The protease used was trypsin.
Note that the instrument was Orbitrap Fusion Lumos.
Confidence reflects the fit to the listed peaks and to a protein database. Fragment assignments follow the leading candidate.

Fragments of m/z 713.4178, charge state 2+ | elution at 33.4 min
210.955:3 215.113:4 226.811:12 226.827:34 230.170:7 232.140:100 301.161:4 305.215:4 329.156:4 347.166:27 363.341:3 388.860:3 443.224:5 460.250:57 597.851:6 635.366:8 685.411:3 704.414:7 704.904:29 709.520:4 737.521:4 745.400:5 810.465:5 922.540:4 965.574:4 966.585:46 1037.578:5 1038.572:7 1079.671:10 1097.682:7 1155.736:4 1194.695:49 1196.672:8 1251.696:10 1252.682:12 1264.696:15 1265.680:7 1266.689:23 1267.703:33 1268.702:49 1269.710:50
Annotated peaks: {"232.14": "y2", "347.17": "y3", "460.25": "y4", "737.52": "b1", "966.59": "b3", "1079.67": "b4", "1194.70": "b5", "597.85": "b5^2", "215.11": "y2-17", "329.16": "y3-18", "443.22": "y4-17", "709.52": "a1", "704.41": "precursor-18^2", "704.90": "precursor-17^2", "305.22": "cleaved tag"}
Candidate sequences:
- (tmtpro)-K(tmtpro)NDIN(deam)GR - very strong
Formula: C48[13C]14H106N14[15N]4O19 | Theoretical neutral mass: 1424.8233 Da | Cleavages seen: 4 of 6 | Organism: Bdellovibrio bacteriovorus